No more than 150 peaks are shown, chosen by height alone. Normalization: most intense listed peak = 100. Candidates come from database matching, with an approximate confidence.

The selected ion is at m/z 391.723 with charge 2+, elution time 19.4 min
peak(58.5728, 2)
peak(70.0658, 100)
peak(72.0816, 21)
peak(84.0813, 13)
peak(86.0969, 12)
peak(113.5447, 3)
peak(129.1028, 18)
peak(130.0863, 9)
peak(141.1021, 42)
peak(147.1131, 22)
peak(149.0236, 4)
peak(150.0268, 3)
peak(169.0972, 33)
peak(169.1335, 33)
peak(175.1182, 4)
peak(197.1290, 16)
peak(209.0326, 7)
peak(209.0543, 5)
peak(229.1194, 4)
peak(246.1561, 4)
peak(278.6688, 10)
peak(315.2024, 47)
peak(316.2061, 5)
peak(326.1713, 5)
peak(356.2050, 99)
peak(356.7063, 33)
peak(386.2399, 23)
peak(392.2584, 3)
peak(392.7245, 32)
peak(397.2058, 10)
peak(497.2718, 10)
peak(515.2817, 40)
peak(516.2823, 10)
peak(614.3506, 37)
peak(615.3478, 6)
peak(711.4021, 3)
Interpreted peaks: 70.0658 (imm. P), 72.0816 (imm. V), 84.0813 (imm. K-17), 129.1028 (y1-18), 130.0863 (y1-17), 141.1021 (a2), 147.1131 (y1), 169.0972 (b2), 169.1335 (PV-28 internal), 197.1290 (PV internal), 229.1194 (VE internal), 315.2024 (y3), 316.2061 (y3 13C), 326.1713 (PVE internal), 356.2050 (y7^2), 356.7063 (y7^2 13C), 386.2399 (y4), 397.2058 (b4), 497.2718 (y5-18), 515.2817 (y5), 516.2823 (y5 13C), 614.3506 (y6), 711.4021 (y7)
Best hit: APVEAPAK, 0.99
Elemental formula: C35H59N9O11
Backbone bonds with an ion: 6 of 7
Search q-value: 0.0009
Neutral mass: 781.431 Da
Residues the ladder does not order: P6-A7

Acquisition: Derived from Burkholderia sp. H5.7(2011). Sample details: strain: SRS-46; genome: SAMN08567954; material: cells; treatment: untreated (no uranium); dose: 0 µM uranium; time: 1 day; medium: 4 M medium with 0.04% yeast extract. The peptides result from digestion with trypsin. Tandem mass spectra were obtained on Q Exactive.